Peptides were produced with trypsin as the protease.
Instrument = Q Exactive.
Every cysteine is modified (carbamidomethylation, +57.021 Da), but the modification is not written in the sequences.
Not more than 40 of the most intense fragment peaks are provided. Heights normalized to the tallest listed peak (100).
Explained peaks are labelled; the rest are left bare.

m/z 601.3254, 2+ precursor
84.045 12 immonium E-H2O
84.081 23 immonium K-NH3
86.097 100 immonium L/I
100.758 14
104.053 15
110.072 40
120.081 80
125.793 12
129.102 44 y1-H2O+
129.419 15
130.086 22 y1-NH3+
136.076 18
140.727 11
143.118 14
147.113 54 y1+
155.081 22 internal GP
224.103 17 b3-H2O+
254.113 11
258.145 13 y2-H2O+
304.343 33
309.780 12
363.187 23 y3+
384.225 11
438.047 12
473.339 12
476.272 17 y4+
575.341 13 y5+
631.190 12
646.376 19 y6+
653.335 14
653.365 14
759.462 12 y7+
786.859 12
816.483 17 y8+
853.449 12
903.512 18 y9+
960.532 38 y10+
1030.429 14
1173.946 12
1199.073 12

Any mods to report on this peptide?
No, there is none to report.

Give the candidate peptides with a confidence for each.
SGPGSGLAVLSEK
Conf.: confident

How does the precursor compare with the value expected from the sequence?
Since the calculated m/z is 601.3248, the error works out to +1.0 ppm.

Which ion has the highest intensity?
It is immonium L/I at m/z 86.097: the immonium ion of leucine or isoleucine.